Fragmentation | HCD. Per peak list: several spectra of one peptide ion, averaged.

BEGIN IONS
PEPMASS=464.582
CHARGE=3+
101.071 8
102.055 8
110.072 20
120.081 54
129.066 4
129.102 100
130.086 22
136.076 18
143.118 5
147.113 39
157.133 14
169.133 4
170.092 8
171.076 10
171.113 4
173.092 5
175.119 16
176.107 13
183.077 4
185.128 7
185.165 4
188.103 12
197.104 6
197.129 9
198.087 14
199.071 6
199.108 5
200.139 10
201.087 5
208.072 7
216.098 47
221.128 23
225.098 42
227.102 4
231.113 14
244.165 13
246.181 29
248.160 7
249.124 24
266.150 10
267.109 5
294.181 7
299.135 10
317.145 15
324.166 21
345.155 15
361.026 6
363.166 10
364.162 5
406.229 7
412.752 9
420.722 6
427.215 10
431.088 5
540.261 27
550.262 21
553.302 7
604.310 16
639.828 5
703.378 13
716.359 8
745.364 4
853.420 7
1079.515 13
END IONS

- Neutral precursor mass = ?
  That works out to 1390.724 Da: (m/z − 1.00728) × 3.

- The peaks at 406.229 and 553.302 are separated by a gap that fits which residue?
  Between the peaks lies a gap of 147.073, matching phenylalanine (F), for which the residue mass is 147.068.

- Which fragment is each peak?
  147.113 -> y1; 248.160 -> y2; 406.229 -> y4; 553.302 -> y5; 716.359 -> y6; 853.420 -> y7; 427.215 -> y7++; 1079.515 -> y9; 540.261 -> y9++; 604.310 -> y10++; 639.828 -> y11++; 185.128 -> b2; 129.102 -> y1-H2O; 130.086 -> y1-NH3; 197.129 -> b4-NH3++; 157.133 -> a2; 364.162 -> int. PEH; 102.055 -> Imm-E; 110.072 -> Imm-H; 120.081 -> Imm-F; 136.076 -> Imm-Y

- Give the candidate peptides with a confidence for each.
  IAKPEHYFSATK
Assignment confidence: secure